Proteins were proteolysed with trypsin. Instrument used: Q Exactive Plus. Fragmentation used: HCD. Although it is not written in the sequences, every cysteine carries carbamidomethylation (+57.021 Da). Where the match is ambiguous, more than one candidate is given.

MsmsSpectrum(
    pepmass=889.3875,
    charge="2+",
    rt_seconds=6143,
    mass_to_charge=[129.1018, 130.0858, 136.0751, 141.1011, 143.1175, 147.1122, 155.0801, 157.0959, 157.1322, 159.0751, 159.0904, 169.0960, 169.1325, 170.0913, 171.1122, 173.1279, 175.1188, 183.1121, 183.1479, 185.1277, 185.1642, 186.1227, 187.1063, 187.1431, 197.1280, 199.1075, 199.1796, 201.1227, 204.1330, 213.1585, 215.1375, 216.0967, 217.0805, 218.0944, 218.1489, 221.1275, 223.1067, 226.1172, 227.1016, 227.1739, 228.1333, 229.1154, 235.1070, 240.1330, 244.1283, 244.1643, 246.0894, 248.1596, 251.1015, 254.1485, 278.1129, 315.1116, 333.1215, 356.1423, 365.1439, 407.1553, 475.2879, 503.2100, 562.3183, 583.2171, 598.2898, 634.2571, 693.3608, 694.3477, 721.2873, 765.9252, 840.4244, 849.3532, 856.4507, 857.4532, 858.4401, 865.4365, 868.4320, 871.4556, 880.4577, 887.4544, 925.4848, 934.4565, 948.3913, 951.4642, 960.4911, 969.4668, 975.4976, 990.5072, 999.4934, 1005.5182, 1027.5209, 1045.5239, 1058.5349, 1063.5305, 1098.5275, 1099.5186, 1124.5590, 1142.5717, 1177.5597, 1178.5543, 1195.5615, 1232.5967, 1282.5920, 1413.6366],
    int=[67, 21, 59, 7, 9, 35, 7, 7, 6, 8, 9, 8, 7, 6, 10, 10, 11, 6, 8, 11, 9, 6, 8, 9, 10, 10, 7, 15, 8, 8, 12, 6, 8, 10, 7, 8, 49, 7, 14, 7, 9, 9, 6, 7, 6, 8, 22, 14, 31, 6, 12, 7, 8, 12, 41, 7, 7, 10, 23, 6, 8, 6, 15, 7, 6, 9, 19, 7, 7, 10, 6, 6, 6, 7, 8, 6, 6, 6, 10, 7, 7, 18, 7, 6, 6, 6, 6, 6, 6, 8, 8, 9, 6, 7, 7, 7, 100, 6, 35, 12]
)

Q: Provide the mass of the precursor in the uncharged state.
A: First m/z − 1.00728, then × 2: 1776.760 Da.

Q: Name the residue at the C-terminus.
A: K, lysine.

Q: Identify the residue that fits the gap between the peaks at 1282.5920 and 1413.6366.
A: The spacing comes out at 131.0446. That corresponds to methionine (M), residue mass 131.0405.

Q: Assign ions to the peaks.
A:
| m/z | ion |
|---|---|
| 129.1018 | y1-H2O |
| 130.0858 | y1-NH3 |
| 136.0751 | Y immonium |
| 147.1122 | y1 |
| 173.1279 | int. VT-CO |
| 183.1121 | int. VT-H2O |
| 199.1075 | int. PE-CO |
| 201.1227 | int. VT |
| 216.0967 | int. SQ |
| 218.0944 | int. NM-CO |
| 223.1067 | a2 |
| 227.1016 | int. PE |
| 228.1333 | int. QV |
| 246.0894 | int. NM |
| 248.1596 | y2 |
| 251.1015 | b2 |
| 278.1129 | int. YN |
| 315.1116 | int. NMS-H2O |
| 333.1215 | int. NMS |
| 356.1423 | int. PEE |
| 365.1439 | b3 |
| 475.2879 | y4 |
| 503.2100 | int. PEEF |
| 562.3183 | y5 |
| 583.2171 | b5 |
| 598.2898 | y10^2 |
| 693.3608 | y6 |
| 721.2873 | int. PEEFMS |
| 840.4244 | y7 |
| 951.4642 | y8-H2O |
| 969.4668 | y8 |
| 1177.5597 | y10-H2O |
| 1178.5543 | y10-H2O isotope |
| 1195.5615 | y10 |
| 1282.5920 | y11 |
| 1413.6366 | y12 |

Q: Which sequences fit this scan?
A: {"SYNMSPEEFMSQVTK": "90%"}

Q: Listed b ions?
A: b2, b3 and b5.

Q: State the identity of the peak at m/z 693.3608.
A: At m/z 693.3608 the ion is y6, which denotes the last 6 residues (MSQVTK), charge 1+.